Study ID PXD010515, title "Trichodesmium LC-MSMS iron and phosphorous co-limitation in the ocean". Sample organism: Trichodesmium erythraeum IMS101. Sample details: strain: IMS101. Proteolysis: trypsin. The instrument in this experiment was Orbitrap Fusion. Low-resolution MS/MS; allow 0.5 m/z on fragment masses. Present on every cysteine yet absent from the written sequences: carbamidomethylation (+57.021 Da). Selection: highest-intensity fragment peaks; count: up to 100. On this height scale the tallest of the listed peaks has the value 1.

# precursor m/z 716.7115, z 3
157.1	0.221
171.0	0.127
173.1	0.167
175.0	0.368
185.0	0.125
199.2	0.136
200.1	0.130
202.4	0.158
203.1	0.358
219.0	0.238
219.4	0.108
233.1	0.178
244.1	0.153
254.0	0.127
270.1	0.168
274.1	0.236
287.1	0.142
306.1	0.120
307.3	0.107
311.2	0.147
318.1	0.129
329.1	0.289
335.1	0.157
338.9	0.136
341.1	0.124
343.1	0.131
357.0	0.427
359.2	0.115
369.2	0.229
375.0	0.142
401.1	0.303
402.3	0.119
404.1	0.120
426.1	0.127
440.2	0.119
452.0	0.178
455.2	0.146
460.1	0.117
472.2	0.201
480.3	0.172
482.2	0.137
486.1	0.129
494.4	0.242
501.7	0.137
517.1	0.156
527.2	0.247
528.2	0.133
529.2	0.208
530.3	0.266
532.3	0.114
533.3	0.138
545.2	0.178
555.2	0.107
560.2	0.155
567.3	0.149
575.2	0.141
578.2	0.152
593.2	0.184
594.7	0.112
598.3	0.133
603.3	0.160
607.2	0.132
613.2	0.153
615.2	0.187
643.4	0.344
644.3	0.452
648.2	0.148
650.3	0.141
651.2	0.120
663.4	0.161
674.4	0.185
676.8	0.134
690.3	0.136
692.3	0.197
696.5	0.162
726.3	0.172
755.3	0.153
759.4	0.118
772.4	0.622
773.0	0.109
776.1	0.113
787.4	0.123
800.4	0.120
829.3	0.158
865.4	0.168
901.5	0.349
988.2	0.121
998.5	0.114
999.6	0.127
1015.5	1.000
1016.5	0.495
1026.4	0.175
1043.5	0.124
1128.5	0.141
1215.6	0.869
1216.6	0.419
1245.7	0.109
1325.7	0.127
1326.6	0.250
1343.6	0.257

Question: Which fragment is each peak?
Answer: 401.1: y3 +LIR; 530.3: y4 +E; 643.4: y5 +I; 772.4: y6 +E; 901.5: y7 +E; 1015.5: y8 +N; 1128.5: y9 +I; 1215.6: y10 +S; 1343.6: y11 +Q; 203.1: b2 +SD; 274.1: b3 +A; 375.0: b4 +T; 545.2: b6 +VA; 692.3: b7 +F; 567.3: b11^2+; 157.1: y1-H2O; 270.1: y2-H2O; 755.3: y6-NH3; 998.5: y8-NH3; 185.0: b2-H2O; 357.0: b4-H2O; 527.2: b6-H2O; 787.4: b8-H2O; 175.0: y1 or a2; 1016.5: y8 iso1; 1216.6: y10 iso1

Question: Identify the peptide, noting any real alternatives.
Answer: SDATVAFIQSINEEIELIR
ID confidence: confident, 99%

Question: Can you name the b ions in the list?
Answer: b2, b3, b4, b6, b7 and b11.